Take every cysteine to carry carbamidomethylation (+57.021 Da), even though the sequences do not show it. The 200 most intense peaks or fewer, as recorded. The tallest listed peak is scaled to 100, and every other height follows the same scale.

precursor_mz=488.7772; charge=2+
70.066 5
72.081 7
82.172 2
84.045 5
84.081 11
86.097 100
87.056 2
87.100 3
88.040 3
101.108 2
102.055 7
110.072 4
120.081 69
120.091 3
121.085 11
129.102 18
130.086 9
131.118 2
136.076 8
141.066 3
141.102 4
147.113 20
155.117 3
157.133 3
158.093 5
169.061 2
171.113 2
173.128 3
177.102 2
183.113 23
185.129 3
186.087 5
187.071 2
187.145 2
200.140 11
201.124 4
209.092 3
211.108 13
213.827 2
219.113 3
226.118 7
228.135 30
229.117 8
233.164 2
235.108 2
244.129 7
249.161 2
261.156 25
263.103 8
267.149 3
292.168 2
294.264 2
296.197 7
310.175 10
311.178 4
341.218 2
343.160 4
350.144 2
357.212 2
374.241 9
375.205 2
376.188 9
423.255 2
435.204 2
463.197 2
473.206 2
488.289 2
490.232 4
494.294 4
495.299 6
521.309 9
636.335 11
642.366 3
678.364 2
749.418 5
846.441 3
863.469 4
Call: LNIDFLNK
How sure: 0.99
Theoretical neutral mass: 975.5389 Da | Precursor error: +0.9 ppm | Intensity explained: 71% | Backbone bonds with an ion: 7 of 7 | From protein: V-type proton ATPase subunit C (vha-11, Q9XXU9) | Position in protein: 377-384 | Protein's organism: Caenorhabditis elegans | Precursor neutral mass: 975.540 Da
What each peak is:
- y1, 147.113
- y2, 261.156
- y3, 374.241
- y4, 521.309
- y5, 636.335
- y6, 749.418
- y7, 863.469
- b2, 228.135
- b3, 341.218
- y1-H2O, 129.102
- y1-NH3, 130.086
- y2-NH3, 244.129
- y3-NH3, 357.212
- y7-NH3, 846.441
- b2-NH3, 211.108
- a2, 200.140
- internal ID-CO, 201.124
- internal ID, 229.117
- internal DF-CO, 235.108
- internal DF, 263.103
- internal NID, 343.160
- internal FLN, 375.205
- internal IDF, 376.188
- internal NIDF, 490.232
- Imm-K-NH3, 84.081
- Imm-L/I, 86.097
- Imm-N, 87.056
- Imm-D, 88.040
- Imm-K, 101.108
- Imm-F, 120.081
- Imm-L/I iso1, 87.100
- Imm-F iso1, 121.085

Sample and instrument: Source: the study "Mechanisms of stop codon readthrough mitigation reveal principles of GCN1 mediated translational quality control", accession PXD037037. The study's record names Caenorhabditis elegans and Homo sapiens. Proteins were cut into peptides with trypsin. Acquired on Q Exactive HF with HCD.